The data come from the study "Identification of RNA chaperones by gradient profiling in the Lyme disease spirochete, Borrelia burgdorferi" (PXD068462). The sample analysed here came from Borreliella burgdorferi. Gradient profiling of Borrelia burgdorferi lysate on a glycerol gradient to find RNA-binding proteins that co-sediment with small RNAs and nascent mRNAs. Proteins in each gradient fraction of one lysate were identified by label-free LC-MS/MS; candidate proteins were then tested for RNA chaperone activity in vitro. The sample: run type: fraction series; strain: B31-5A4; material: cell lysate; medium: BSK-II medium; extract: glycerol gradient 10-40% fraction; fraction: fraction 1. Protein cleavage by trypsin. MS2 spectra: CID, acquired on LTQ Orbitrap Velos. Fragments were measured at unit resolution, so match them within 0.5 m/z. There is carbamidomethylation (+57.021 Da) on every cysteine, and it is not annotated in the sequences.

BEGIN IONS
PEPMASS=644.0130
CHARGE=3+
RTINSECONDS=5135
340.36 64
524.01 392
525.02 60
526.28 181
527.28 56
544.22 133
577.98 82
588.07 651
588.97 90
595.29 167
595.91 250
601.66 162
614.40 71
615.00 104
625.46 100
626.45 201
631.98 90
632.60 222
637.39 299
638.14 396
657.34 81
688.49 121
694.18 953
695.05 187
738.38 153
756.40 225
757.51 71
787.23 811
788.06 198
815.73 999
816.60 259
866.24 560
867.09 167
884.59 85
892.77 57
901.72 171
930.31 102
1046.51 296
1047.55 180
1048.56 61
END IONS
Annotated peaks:
| m/z | ion |
|---|---|
| 688.49 | y6 |
| 1046.51 | y9 |
| 524.01 | y9^2 |
| 588.07 | y10^2 |
| 637.39 | y11^2 |
| 694.18 | y12^2 |
| 787.23 | y13^2 |
| 815.73 | y14^2 |
| 866.24 | y15^2 |
| 577.98 | y15^3 |
| 901.72 | y16^2 |
| 601.66 | y16^3 |
| 930.31 | y17^2 |
| 544.22 | b6 |
| 657.34 | b7 |
| 756.40 | b8 |
| 884.59 | b9 |
| 614.40 | y17-H2O^3 |
| 526.28 | b6-H2O |
| 738.38 | b8-H2O |
| 638.14 | prec-H2O^3 |
| 527.28 | b6-H2O+i |
| 757.51 | b8+i |
| 1047.55 | y9+i |
Interpretation: AGATGWLVKPFNPEALMK, probability 0.99
Cleavages seen: 10 of 17; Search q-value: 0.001; Organism: Borreliella burgdorferi; Neutral mass: 1929.017 Da; Residues whose order the peaks leave open: P10-N12, P13-K18